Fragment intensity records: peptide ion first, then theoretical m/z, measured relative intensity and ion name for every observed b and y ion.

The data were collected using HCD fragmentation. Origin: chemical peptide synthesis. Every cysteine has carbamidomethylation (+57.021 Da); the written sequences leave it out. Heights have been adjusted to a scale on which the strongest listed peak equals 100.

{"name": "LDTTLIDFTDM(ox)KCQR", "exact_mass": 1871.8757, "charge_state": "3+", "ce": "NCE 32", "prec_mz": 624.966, "mz": [175.1190, 229.1183, 296.1552, 303.1775, 330.1660, 369.6729, 427.1864, 431.2137, 463.2082, 477.7102, 544.2977, 551.2444, 591.3032, 608.7579, 665.2999, 721.8420, 738.3386, 772.3658, 822.8896, 849.8893, 853.3655, 880.4031, 954.4131, 1101.4816, 1216.5085, 1329.5925], "ab": [13, 100, 2, 11, 12, 17, 6, 18, 33, 16, 10, 48, 19, 58, 89, 53, 22, 32, 32, 4, 21, 20, 28, 21, 41, 14], "assignment": ["y1", "b2", "y4^2", "y2", "b3", "y5^2", "y6^2", "b4", "y3", "y7^2", "b5", "y8^2", "y4", "y9^2", "y10^2", "y11^2", "y5", "y12^2", "y13^2", "b14^2", "y6", "y14^2", "y7", "y8", "y9", "y10"]}

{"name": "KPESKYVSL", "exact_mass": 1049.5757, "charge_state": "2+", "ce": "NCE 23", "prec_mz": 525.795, "mz": [132.1019, 219.1339, 226.1550, 318.2024, 355.1976, 416.7318, 442.2296, 460.2478, 461.7477, 570.3246, 696.3926, 733.3879, 825.4352, 832.4564, 919.4883, 922.4880], "ab": [6, 76, 27, 8, 10, 52, 5, 62, 71, 12, 13, 18, 31, 70, 5, 100], "assignment": ["y1", "y2", "b2", "y3", "b3", "b7^2", "b4", "b8^2", "y8^2", "b5", "y6", "b6", "y7", "b7", "b8", "y8"]}

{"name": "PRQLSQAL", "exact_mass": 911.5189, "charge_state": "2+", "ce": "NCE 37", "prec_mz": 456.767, "mz": [132.1019, 203.1390, 248.1555, 254.1611, 291.6715, 355.7008, 382.2197, 391.2194, 495.3038, 582.3358, 710.3944, 781.4315, 815.4734], "ab": [95, 35, 13, 42, 24, 9, 49, 2, 51, 80, 100, 21, 4], "assignment": ["y1", "y2", "b4^2", "b2", "b5^2", "b6^2", "b3", "b7^2", "b4", "b5", "b6", "b7", "y7"]}

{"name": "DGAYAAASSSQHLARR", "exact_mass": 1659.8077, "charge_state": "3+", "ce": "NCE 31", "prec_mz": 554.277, "mz": [173.0557, 175.1190, 244.0928, 407.1561, 477.7650, 478.1932, 521.2811, 556.7996, 592.3182, 627.8367, 709.3684, 744.8870], "ab": [22, 3, 23, 3, 2, 2, 9, 25, 73, 100, 74, 8], "assignment": ["b2", "y1", "b3", "b4", "y8^2", "b5", "y9^2", "y10^2", "y11^2", "y12^2", "y13^2", "y14^2"]}

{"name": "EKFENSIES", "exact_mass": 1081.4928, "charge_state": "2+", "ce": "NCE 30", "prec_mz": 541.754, "mz": [106.0499, 235.0925, 258.1448, 348.1765, 368.1690, 405.2133, 435.2086, 534.2559, 648.2988, 735.3308, 848.4149, 977.4575], "ab": [100, 49, 10, 5, 8, 18, 3, 21, 10, 59, 33, 13], "assignment": ["y1", "y2", "b2", "y3", "b6^2", "b3", "y4", "b4", "b5", "b6", "b7", "b8"]}

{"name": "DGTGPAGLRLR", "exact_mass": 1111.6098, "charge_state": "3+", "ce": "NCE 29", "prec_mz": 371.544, "mz": [173.0557, 175.1190, 274.1034, 288.2030, 307.7085, 343.2270, 391.7534, 420.2641, 470.7880, 499.2987, 614.4097, 685.4468], "ab": [8, 13, 2, 3, 11, 17, 79, 100, 25, 7, 3, 4], "assignment": ["b2", "y1", "b3", "y2", "y5^2", "y6^2", "y7^2", "y8^2", "y9^2", "y10^2", "y5", "y6"]}

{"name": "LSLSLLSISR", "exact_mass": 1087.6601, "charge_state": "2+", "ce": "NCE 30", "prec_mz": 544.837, "mz": [175.1190, 201.1234, 262.1510, 314.2074, 344.7213, 375.2350, 401.2395, 444.7793, 462.2671, 514.3235, 575.3511, 688.4352, 775.4672, 888.5513, 975.5833], "ab": [4, 47, 8, 8, 2, 11, 15, 4, 60, 5, 77, 44, 100, 49, 37], "assignment": ["y1", "b2", "y2", "b3", "y6^2", "y3", "b4", "y8^2", "y4", "b5", "y5", "y6", "y7", "y8", "y9"]}

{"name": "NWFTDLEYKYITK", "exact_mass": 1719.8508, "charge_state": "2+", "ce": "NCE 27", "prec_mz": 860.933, "mz": [147.1128, 248.1605, 301.1295, 361.2445, 448.1979, 524.3079, 529.3000, 549.2456, 586.8135, 637.3373, 652.4028, 664.2725, 710.8716, 777.3566, 803.9112, 815.4662, 906.3992, 944.5088, 1057.5928, 1069.4625, 1172.6198, 1197.5575, 1273.6675, 1360.6208, 1420.7358, 1473.7048, 1574.7526], "ab": [12, 37, 84, 11, 47, 19, 1, 7, 1, 7, 12, 7, 60, 6, 35, 23, 6, 28, 25, 5, 39, 2, 86, 15, 100, 18, 5], "assignment": ["y1", "y2", "b2", "y3", "b3", "y4", "y8^2", "b4", "y9^2", "y10^2", "y5", "b5", "y11^2", "b6", "y12^2", "y6", "b7", "y7", "y8", "b8", "y9", "b9", "y10", "b10", "y11", "b11", "b12"]}

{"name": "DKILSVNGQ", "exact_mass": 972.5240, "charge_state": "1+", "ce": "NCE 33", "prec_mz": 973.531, "mz": [147.0764, 204.0979, 244.1292, 318.1408, 357.2133, 417.2092, 470.2973, 504.2412, 557.3293, 617.3253, 656.3978, 730.4094, 770.4407, 827.4622, 858.5043], "ab": [17, 18, 84, 42, 100, 6, 74, 21, 36, 21, 39, 3, 18, 12, 6], "assignment": ["y1", "y2", "b2", "y3", "b3", "y4", "b4", "y5", "b5", "y6", "b6", "y7", "b7", "b8", "y8"]}

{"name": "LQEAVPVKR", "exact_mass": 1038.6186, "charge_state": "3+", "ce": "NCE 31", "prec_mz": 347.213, "mz": [175.1190, 242.1499, 250.1712, 299.7054, 303.2139, 371.1925, 399.7452, 402.2823, 442.2296, 499.3351, 598.4035, 669.4406, 798.4832], "ab": [22, 8, 41, 4, 12, 4, 2, 12, 3, 100, 6, 10, 2], "assignment": ["y1", "b2", "y4^2", "y5^2", "y2", "b3", "y7^2", "y3", "b4", "y4", "y5", "y6", "y7"]}

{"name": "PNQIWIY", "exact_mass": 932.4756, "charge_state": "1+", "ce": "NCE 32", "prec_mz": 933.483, "mz": [212.1030, 340.1616, 453.2456, 639.3250, 752.4090], "ab": [19, 100, 42, 18, 9], "assignment": ["b2", "b3", "b4", "b5", "b6"]}